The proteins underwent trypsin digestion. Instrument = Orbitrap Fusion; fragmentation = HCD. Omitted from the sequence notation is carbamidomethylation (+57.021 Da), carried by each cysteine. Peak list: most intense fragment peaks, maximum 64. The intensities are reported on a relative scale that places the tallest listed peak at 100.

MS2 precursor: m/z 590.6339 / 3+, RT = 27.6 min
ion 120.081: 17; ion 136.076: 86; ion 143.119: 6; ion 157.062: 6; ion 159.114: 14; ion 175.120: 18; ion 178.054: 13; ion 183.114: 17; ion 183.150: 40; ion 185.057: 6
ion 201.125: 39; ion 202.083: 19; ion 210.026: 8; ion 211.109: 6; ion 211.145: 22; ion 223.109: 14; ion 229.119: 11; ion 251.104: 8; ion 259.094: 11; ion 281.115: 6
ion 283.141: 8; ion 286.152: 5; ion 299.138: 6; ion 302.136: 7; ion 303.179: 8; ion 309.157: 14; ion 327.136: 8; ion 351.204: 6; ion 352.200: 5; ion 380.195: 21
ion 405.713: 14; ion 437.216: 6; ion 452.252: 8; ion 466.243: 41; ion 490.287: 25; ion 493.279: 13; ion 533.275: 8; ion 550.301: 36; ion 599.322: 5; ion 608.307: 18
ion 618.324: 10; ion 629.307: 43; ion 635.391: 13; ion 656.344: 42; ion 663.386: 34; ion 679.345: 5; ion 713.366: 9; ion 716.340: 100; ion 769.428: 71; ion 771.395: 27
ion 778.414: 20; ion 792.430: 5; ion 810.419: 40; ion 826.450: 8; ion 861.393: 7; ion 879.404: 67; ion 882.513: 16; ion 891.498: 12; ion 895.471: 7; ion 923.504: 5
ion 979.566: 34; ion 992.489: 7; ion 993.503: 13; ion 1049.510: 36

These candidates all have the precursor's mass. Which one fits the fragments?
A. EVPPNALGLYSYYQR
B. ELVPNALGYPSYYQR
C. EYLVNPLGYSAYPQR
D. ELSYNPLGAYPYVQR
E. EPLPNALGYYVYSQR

EVPPNALGLYSYYQR, option A.

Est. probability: 99%
Explained peaks:
175.120: y(1)
303.179: y(2)
466.243: y(3)
629.307: y(4)
716.340: y(5)
879.404: y(6)
992.489: y(7)
1049.510: y(8)
771.395: y(13)(2+)
229.119: b(2)
608.307: b(6)
778.414: b(8)
891.498: b(9)
286.152: y(2)-NH3
861.393: y(6)-H2O
211.109: b(2)-H2O
201.125: a(2)
223.109: int(YS-CO)
251.104: int(YS)
283.141: int(PNA)
299.138: int(YY-CO)
309.157: int(PPN)
327.136: int(YY)
380.195: int(PPNA)
493.279: int(PPNAL)
550.301: int(PPNALG)
136.076: imm Y